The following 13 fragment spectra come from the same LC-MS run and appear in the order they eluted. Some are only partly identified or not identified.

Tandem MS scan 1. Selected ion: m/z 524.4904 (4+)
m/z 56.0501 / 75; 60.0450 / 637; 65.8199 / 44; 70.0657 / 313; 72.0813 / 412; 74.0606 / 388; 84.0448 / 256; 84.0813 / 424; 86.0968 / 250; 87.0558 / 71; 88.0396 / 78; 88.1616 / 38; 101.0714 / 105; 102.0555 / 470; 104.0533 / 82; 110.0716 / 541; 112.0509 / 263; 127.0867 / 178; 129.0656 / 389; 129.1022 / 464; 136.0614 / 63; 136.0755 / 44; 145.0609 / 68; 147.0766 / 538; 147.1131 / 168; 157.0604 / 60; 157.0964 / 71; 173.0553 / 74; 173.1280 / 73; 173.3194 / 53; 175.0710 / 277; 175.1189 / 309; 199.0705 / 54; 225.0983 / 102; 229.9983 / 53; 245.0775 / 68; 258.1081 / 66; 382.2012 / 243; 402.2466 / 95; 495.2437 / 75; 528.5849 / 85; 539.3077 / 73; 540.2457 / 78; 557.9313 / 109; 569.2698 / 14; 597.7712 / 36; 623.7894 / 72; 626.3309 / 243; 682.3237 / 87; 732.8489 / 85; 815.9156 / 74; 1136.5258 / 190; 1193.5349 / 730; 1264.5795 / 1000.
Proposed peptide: SSTMSHTVAGGGSGDHSHQVR - 99%
Mods: none
Calculated mass: 2093.9297 Da
Cleavages seen: 12 of 20
Peaks accounted for: 60.0450 a1 | 72.0813 imm V | 74.0606 imm T | 84.0448 imm Q-NH3 | 88.0396 imm D | 101.0714 imm Q | 104.0533 imm M | 110.0716 imm H | 129.0656 int AG | 145.0609 int GS | 147.0766 a2 | 157.0604 b2-H2O | 173.0553 int GD | 175.0710 b2 | 175.1189 y1 | 225.0983 int SH | 258.1081 b3-H2O | 382.2012 y6++ | 402.2466 y3 | 539.3077 y4 | 540.2457 y10++ | 623.7894 y13-H2O++ | 626.3309 y5 | 682.3237 y14++ | 732.8489 y15++ | 1136.5258 y11 | 1193.5349 y12 | 1264.5795 y13

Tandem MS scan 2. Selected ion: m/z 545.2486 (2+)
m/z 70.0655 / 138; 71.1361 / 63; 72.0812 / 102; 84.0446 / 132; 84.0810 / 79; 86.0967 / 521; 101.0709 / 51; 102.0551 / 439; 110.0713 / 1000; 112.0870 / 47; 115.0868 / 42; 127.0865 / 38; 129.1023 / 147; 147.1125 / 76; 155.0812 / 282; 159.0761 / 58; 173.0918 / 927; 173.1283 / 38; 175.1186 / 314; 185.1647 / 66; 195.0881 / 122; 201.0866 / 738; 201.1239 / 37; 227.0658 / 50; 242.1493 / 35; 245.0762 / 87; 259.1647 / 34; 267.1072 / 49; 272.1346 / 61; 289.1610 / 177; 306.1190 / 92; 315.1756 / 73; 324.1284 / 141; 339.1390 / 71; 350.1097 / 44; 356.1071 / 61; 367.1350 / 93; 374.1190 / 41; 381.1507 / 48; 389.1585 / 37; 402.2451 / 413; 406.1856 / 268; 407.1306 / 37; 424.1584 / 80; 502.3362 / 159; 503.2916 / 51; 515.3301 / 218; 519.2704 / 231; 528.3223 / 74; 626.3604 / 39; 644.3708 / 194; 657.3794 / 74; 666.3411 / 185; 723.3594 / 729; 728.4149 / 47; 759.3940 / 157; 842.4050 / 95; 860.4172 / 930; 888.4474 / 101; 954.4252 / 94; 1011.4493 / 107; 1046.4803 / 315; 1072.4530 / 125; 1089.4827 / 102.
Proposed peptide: [Carbamyl]-GEHGFIGC[Propionamide]R - 85%
Mods: carbamylation on the N-terminus and propionamide on C8
Calculated mass: 1088.4822 Da
Cleavages seen: 6 of 8
Peaks accounted for: 84.0446 imm E-H2O | 86.0967 imm L/I | 102.0551 imm E | 110.0713 imm H | 112.0870 imm R-NH3 | 175.1186 y1 | 306.1190 int EHG-H2O | 324.1284 int EHG | 339.1390 a3 | 367.1350 b3 | 389.1585 y3-NH3 | 406.1856 y3 | 424.1584 b4 | 519.2704 y4 | 666.3411 y5 | 723.3594 y6 | 860.4172 y7 | 1089.4827 precursor

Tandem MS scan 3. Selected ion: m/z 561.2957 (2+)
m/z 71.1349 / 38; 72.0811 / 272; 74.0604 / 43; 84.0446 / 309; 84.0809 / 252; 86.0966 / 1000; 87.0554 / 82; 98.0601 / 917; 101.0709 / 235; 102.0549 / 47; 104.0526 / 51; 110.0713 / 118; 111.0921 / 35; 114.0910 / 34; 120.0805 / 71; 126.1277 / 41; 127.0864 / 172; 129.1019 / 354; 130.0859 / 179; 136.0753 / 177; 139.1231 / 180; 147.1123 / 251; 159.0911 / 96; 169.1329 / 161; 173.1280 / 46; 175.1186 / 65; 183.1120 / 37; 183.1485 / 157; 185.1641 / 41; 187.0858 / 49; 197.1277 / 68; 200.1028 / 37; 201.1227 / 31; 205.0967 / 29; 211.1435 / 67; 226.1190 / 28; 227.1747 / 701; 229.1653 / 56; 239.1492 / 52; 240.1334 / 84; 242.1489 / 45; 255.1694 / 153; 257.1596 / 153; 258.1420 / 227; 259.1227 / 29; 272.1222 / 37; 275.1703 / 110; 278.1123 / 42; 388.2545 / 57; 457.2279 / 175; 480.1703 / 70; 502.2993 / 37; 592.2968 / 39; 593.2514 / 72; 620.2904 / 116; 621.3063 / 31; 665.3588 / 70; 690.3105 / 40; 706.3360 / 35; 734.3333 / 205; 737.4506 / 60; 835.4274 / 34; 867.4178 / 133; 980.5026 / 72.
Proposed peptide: not identified

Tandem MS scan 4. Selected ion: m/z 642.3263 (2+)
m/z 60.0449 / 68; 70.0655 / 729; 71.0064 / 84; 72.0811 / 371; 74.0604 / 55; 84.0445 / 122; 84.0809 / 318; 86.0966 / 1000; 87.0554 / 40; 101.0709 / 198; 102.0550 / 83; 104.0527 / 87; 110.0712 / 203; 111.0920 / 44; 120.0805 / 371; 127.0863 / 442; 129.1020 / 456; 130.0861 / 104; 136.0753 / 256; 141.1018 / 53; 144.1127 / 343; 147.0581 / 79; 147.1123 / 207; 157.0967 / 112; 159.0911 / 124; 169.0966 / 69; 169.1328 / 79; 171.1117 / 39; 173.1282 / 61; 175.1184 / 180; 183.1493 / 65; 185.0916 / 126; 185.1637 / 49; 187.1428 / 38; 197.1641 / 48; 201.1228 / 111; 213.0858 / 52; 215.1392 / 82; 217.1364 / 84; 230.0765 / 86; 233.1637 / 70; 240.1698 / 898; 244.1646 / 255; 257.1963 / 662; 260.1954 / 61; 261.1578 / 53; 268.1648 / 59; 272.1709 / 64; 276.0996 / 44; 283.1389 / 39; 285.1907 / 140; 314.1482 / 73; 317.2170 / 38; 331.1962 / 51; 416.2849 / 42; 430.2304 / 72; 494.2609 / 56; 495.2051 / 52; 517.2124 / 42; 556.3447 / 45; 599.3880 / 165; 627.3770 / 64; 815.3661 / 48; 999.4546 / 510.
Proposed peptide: K[Carbamyl]IPSFC[Propionamide]YSPK - 80%
Peaks accounted for: 60.0449 imm S | 70.0655 imm P | 84.0809 imm K-NH3 | 86.0966 imm L/I | 120.0805 imm F | 129.1020 y1-H2O | 130.0861 y1-NH3 | 136.0753 imm Y | 144.1127 a1 | 147.1123 y1 | 157.0967 int PS-CO | 185.0916 int PS | 244.1646 y2 | 257.1963 a2 | 268.1648 b2-NH3 | 285.1907 b2 | 331.1962 y3 | 494.2609 y4 | 815.3661 y6 | 999.4546 y8

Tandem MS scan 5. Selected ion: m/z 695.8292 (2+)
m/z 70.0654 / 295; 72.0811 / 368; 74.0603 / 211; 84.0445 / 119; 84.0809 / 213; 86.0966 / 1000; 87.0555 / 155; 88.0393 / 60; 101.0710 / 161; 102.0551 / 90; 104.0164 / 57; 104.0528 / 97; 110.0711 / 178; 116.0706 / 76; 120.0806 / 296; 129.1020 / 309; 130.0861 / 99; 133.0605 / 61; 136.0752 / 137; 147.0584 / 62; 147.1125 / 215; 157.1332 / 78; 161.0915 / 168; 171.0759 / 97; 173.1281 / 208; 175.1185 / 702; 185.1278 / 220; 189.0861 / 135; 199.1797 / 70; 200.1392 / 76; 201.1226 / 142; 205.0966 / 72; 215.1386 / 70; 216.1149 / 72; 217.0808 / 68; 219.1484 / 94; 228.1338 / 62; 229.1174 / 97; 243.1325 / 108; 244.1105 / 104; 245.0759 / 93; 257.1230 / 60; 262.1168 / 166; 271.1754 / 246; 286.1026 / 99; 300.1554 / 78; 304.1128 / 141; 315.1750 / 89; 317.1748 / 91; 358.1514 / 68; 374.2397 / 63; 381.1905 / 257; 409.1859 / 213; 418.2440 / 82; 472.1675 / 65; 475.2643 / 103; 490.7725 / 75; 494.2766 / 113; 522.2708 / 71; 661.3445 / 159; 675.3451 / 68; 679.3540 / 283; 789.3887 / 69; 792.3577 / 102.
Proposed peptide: TSDANINWN[Deamidated]NLK - 70%
Peaks accounted for: 74.0603 a1 | 84.0809 imm K-NH3 | 86.0966 imm L/I | 87.0555 imm N | 88.0393 imm D | 129.1020 y1-H2O | 130.0861 y1-NH3 | 147.1125 y1 | 161.0915 a2 | 171.0759 b2-H2O | 189.0861 b2 | 286.1026 b3-H2O | 304.1128 b3 | 374.2397 y3 | 472.1675 b5-NH3 | 675.3451 y5 | 789.3887 y6

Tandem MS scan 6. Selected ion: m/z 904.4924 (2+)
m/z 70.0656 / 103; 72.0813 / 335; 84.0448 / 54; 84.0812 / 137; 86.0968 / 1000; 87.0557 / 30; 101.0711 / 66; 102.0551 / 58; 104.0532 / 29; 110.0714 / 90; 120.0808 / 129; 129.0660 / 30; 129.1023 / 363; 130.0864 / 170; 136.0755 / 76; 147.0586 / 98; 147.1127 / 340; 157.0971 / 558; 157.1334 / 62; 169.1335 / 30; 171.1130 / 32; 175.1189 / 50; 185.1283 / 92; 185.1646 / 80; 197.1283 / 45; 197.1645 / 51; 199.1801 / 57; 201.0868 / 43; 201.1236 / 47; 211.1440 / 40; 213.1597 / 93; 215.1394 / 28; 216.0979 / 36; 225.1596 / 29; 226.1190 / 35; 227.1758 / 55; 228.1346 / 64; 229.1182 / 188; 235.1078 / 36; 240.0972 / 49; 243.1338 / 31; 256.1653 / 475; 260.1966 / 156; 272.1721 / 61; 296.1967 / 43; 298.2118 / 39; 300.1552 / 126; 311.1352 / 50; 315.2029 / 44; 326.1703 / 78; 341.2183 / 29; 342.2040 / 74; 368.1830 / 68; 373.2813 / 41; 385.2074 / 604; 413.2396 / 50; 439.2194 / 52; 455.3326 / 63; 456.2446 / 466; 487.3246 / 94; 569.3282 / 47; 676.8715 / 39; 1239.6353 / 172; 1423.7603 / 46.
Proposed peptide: [Carbamyl]-LVEALC[Propionamide]AEHQINLIK - 90%
Mods: carbamylation on the N-terminus and propionamide on C6
Calculated mass: 1806.9662 Da
Cleavages seen: 9 of 14
Peaks accounted for: 72.0813 imm V | 84.0448 imm E-H2O | 84.0812 imm K-NH3 | 86.0968 imm L/I | 87.0557 imm N | 101.0711 imm Q | 102.0551 imm E | 110.0714 imm H | 129.1023 a1 | 130.0864 y1-NH3 | 147.1127 y1 | 157.0971 b1 | 157.1334 int AL-CO | 185.1283 int AL | 199.1801 int LI-CO | 201.0868 int EA | 201.1236 int VE-CO | 227.1758 int LI | 228.1346 int IN | 229.1182 int VE | 256.1653 b2 | 260.1966 y2 | 300.1552 int VEA | 341.2183 int INL | 373.2813 y3 | 385.2074 b3 | 413.2396 int VEAL | 456.2446 b4 | 487.3246 y4 | 569.3282 b5 | 676.8715 y11++ | 1423.7603 y12

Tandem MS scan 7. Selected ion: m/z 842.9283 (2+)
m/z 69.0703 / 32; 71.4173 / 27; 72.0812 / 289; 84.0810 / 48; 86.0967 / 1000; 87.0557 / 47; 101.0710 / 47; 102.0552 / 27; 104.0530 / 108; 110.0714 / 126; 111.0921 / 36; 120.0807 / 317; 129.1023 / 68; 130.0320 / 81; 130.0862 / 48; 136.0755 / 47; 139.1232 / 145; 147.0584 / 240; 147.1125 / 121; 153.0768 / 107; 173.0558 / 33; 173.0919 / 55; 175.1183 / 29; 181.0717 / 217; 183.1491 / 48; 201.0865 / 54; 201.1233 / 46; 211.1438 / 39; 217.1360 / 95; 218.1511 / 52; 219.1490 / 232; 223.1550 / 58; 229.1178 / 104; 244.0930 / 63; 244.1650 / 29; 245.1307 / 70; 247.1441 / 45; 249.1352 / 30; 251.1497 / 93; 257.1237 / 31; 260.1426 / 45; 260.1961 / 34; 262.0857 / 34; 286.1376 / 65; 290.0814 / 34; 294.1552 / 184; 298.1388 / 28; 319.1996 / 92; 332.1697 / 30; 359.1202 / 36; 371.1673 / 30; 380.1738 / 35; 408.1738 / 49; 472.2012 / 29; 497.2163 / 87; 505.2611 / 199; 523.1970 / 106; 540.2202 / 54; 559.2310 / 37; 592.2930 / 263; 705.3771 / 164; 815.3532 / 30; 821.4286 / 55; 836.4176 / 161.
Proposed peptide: none found

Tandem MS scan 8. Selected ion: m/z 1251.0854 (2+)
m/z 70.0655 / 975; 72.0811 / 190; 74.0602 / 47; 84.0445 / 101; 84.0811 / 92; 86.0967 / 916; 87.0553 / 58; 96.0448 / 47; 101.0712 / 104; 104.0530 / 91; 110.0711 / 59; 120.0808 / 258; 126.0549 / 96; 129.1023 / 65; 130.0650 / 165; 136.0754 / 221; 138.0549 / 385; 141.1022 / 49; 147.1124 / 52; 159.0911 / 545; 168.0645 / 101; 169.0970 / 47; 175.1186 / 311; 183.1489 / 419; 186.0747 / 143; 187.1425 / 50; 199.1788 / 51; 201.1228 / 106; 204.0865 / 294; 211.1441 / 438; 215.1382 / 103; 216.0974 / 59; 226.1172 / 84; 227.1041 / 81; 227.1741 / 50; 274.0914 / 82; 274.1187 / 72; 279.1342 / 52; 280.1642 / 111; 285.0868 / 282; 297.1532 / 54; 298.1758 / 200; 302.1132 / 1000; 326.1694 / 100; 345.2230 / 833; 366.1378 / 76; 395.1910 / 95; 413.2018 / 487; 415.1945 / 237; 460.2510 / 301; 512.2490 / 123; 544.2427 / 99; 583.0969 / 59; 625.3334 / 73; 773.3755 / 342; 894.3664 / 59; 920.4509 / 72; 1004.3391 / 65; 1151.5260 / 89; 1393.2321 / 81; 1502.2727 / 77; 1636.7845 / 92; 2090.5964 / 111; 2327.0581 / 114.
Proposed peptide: WDLPLSDMYTPYVFPSEN[Deamidated]GLR - 90%
Mods: deamidation on N18
Calculated mass: 2500.1621 Da
Cleavages seen: 9 of 20
Peaks accounted for: 70.0655 imm P | 72.0811 imm V | 74.0602 imm T | 84.0445 imm E-H2O | 86.0967 imm L/I | 104.0530 imm M | 120.0808 imm F | 136.0754 imm Y | 159.0911 imm W | 175.1186 y1 | 183.1489 int LP-CO | 201.1228 int LS | 211.1441 int LP | 274.1187 a2 | 280.1642 int PLS-H2O | 298.1758 int PLS | 302.1132 b2 | 326.1694 int DLP | 345.2230 y3 | 413.2018 int PLSD | 415.1945 b3 | 460.2510 y4 | 512.2490 b4 | 544.2427 int PLSDM | 625.3334 b5 | 773.3755 y7 | 920.4509 y8 | 2327.0581 b20

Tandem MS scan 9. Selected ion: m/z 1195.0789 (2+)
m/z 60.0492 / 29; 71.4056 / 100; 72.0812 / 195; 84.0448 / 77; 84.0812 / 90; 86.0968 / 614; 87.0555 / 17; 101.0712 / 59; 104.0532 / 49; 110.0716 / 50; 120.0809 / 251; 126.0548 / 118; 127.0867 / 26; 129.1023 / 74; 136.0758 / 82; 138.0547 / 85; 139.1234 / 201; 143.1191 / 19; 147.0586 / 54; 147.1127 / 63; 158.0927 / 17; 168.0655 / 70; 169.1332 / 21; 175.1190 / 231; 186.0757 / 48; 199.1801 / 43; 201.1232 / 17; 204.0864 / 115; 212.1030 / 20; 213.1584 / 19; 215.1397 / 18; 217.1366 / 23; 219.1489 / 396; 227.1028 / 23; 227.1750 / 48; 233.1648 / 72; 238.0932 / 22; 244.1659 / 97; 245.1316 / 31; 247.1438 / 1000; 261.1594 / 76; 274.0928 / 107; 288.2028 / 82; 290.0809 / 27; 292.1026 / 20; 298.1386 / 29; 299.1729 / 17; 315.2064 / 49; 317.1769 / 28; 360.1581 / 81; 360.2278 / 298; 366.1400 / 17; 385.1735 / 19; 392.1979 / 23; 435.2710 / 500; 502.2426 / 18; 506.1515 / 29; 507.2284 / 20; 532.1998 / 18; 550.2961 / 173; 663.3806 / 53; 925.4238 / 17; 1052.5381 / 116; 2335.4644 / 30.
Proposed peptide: VFIMDSC[Propionamide]DELIPEYLN[Deamidated]FIR - 85%
Mods: propionamide on C7 and deamidation on N16
Calculated mass: 2388.1382 Da
Cleavages seen: 8 of 18
Peaks accounted for: 72.0812 imm V | 84.0448 imm E-H2O | 86.0968 imm L/I | 104.0532 imm M | 120.0809 imm F | 136.0758 imm Y | 158.0927 y1-NH3 | 175.1190 y1 | 199.1801 int LI-CO | 217.1366 int IM-CO | 219.1489 a2 | 227.1028 int PE | 227.1750 int LI | 233.1648 int FI-CO | 245.1316 int IM | 247.1438 b2 | 261.1594 int FI | 288.2028 y2 | 290.0809 int C[Propionamide]D | 360.1581 int IMD | 360.2278 b3 | 392.1979 int FIM | 435.2710 y3 | 506.1515 int SC[Propionamide]DE | 507.2284 int FIMD | 550.2961 y4 | 663.3806 y5 | 1052.5381 y8

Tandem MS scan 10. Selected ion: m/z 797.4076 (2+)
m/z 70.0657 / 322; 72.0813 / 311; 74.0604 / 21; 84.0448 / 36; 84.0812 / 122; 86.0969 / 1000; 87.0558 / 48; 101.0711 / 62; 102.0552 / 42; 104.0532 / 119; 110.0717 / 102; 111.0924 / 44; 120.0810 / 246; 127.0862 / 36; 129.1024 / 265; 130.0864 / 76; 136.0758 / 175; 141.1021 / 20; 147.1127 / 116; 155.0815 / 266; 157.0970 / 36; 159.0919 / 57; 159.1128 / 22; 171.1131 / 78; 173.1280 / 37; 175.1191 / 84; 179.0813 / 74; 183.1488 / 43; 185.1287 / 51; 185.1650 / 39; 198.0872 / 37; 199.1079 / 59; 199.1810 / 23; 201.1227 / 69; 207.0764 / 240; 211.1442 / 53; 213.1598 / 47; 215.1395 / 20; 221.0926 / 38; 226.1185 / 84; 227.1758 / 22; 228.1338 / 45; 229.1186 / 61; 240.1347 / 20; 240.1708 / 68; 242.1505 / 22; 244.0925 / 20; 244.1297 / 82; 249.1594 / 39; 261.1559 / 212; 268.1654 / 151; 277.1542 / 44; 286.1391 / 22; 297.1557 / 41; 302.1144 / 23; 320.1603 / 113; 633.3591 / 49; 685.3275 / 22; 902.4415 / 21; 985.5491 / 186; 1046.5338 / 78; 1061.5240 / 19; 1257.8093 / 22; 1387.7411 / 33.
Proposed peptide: [Carbamyl]-YLLDHFLSMGINK - 90%
Mods: carbamylation on the N-terminus
Calculated mass: 1592.8021 Da
Cleavages seen: 5 of 12
Peaks accounted for: 84.0812 imm K-NH3 | 86.0969 imm L/I | 87.0558 imm N | 104.0532 imm M | 110.0717 imm H | 120.0810 imm F | 129.1024 y1-H2O | 130.0864 y1-NH3 | 136.0758 imm Y | 147.1127 y1 | 171.1131 int GI | 173.1280 int LS-CO | 179.0813 a1 | 199.1810 int LL-CO | 201.1227 int LS | 207.0764 b1 | 227.1758 int LL | 228.1338 int IN | 229.1186 int LD | 244.1297 y2-NH3 | 261.1559 y2 | 320.1603 b2 | 685.3275 b5 | 1387.7411 y12

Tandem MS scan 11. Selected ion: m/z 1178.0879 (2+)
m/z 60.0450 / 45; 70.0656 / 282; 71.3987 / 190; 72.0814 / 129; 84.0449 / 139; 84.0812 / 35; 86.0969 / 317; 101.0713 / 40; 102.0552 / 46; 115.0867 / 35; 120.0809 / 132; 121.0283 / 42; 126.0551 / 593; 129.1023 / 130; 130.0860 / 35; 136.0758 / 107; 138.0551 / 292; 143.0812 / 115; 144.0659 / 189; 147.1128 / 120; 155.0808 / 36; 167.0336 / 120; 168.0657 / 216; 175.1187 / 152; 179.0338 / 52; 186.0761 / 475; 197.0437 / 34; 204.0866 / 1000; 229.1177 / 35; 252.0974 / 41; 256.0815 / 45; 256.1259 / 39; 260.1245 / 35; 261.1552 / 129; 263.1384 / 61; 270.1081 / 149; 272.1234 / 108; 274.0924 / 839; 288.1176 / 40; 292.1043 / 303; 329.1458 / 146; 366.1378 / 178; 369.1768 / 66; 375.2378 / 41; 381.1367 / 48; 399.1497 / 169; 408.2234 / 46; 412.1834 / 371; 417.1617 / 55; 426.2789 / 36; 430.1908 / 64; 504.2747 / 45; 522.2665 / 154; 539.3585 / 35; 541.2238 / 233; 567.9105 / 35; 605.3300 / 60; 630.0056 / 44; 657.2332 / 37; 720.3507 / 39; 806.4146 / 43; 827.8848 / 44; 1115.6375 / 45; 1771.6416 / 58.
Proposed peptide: [Carbamyl]-VEGTEPTTAFNLFVGNLNFNK - 40%
Peaks accounted for: 70.0656 imm P | 72.0814 imm V | 84.0449 imm E-H2O | 84.0812 imm K-NH3 | 86.0969 imm L/I | 102.0552 imm E | 115.0867 a1 | 120.0809 imm F | 129.1023 y1-H2O | 130.0860 y1-NH3 | 143.0812 b1 | 147.1128 y1 | 261.1552 y2 | 270.1081 int EGT-H2O | 272.1234 b2 | 288.1176 int EGT | 329.1458 b3 | 408.2234 y3 | 412.1834 b4-H2O | 417.1617 int EGTE | 430.1908 b4 | 522.2665 y4 | 541.2238 b5-H2O | 806.4146 y7

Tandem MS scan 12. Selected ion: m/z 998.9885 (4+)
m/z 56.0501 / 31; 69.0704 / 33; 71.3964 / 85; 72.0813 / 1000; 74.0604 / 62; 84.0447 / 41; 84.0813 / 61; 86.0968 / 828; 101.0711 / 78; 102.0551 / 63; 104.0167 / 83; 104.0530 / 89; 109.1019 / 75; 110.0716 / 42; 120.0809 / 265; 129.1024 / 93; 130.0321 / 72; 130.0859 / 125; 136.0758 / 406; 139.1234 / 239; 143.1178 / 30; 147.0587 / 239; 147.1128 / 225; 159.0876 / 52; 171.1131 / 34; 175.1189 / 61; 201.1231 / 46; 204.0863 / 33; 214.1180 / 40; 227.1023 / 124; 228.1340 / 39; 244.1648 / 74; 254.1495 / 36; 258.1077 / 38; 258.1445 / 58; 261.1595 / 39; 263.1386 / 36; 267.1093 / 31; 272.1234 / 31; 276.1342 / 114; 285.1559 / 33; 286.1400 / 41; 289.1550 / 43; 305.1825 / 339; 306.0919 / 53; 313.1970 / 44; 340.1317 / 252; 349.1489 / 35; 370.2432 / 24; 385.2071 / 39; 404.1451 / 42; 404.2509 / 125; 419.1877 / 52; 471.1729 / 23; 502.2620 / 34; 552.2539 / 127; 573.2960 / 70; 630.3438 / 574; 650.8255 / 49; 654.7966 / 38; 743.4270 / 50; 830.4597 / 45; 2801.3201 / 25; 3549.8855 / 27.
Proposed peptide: HEWVTTEN[Deamidated]GIGTVGISNFAQEALGDVVYC[Propionamide]SLPEVGTK - 30%; else HEWVTTENGIGTVGISNFAQEALGDVVYC[Propionamide]SLPEVGTK picked at isotope +1 - 20%; else HEWVTTENGIGTVGISN[Deamidated]FAQEALGDVVYC[Propionamide]SLPEVGTK - 5%
Peaks accounted for under the best match: 72.0813 imm V | 74.0604 y1++ | 84.0447 imm E-H2O | 84.0813 imm K-NH3 | 86.0968 imm L/I | 101.0711 imm Q | 102.0551 imm E | 110.0716 imm H | 120.0809 imm F | 129.1024 y1-H2O | 130.0859 y1-NH3 | 136.0758 imm Y | 143.1178 int GI-CO | 147.1128 y1 | 171.1131 int GI | 201.1231 int VT | 227.1023 int PE | 228.1340 int GIG | 258.1077 int QE | 258.1445 y5-H2O++ | 263.1386 int VY | 267.1093 b2 | 272.1234 int GDV | 286.1400 int N[Deamidated]GI | 305.1825 y3 | 349.1489 int SNF | 385.2071 int LGDV | 404.2509 y4 | 552.2539 b4 | 630.3438 y6 | 654.7966 b12-H2O++ | 743.4270 y7 | 830.4597 y8

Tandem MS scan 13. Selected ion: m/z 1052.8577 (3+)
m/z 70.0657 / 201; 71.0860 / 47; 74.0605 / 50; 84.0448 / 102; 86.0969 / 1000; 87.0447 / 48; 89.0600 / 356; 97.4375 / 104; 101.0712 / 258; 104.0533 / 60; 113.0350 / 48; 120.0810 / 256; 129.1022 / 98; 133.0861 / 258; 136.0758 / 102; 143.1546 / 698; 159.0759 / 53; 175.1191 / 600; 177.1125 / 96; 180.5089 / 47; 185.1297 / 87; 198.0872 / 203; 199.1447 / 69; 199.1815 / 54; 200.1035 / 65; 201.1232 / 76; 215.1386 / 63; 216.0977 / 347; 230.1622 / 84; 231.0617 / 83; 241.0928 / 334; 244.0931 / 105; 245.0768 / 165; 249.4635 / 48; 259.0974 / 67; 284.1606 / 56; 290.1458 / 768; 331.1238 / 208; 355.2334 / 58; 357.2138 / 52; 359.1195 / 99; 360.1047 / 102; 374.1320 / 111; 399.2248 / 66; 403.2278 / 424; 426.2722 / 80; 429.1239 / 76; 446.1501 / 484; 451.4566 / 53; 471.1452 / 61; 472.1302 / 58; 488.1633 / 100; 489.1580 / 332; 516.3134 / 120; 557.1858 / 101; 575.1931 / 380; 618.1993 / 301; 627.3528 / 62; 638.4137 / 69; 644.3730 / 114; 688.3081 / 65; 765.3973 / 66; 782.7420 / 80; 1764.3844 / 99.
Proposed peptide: unassigned

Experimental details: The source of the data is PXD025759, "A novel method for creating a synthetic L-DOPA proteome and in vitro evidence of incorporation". The sample was taken from Homo sapiens. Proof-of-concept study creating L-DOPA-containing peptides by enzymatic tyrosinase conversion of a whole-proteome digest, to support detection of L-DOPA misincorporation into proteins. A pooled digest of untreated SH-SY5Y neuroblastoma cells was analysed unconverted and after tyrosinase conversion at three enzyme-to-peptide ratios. Experimental condition: strain: SH-SY5Y; material: cell lysate tryptic digest (pooled, untreated cells); treatment: none (unconverted control digest); dose: none. Enzyme used for proteolysis: trypsin. The instrument used was Q Exactive.